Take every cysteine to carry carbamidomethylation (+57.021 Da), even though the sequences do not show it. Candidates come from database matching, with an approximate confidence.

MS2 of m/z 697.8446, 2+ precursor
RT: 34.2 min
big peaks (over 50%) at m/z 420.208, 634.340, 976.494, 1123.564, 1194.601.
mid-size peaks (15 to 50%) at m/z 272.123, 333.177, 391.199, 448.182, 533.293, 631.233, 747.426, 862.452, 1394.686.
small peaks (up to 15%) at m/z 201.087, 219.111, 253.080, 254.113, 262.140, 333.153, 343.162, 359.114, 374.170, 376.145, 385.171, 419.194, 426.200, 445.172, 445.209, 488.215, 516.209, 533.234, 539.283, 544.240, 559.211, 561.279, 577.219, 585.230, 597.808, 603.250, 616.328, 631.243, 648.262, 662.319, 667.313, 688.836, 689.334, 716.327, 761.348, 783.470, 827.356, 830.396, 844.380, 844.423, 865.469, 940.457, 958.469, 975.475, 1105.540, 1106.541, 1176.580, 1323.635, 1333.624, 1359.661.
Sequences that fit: {"AEAFNDITLSADK": "almost certain, 99%"}
PTMs: none
Calculated mass: 1393.6725 Da
Precursor mass error: +1.5 ppm
Protein: GAF domain-containing protein (CCNA_02362, A0A0H3CA94)
Neutral mass: 1393.675 Da
Order not shown by the fragments: D12-K13
Labelled peaks: 262.140 (y2) | 333.177 (y3) | 420.208 (y4) | 533.293 (y5) | 634.340 (y6) | 747.426 (y7) | 862.452 (y8) | 976.494 (y9) | 1123.564 (y10) | 1194.601 (y11) | 597.808 (y11++) | 1323.635 (y12) | 662.319 (y12++) | 201.087 (b2) | 272.123 (b3) | 419.194 (b4) | 533.234 (b5) | 648.262 (b6) | 761.348 (b7) | 975.475 (b9) | 616.328 (y6-H2O) | 1106.541 (y10-NH3) | 1176.580 (y11-H2O) | 254.113 (b3-H2O) | 516.209 (b5-NH3) | 631.233 (b6-NH3) | 844.380 (b8-H2O) | 391.199 (a4) | 688.836 (p-H2O++) | 689.334 (p-NH3++) | 1394.686 (p) | 219.111 (internal-AF) | 333.153 (internal-AFN) | 343.162 (internal-NDI) | 448.182 (internal-AFND)

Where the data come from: The sample was sourced from Caulobacter vibrioides NA1000. The digest was prepared with trypsin. The mass spectrometer was timsTOF Pro.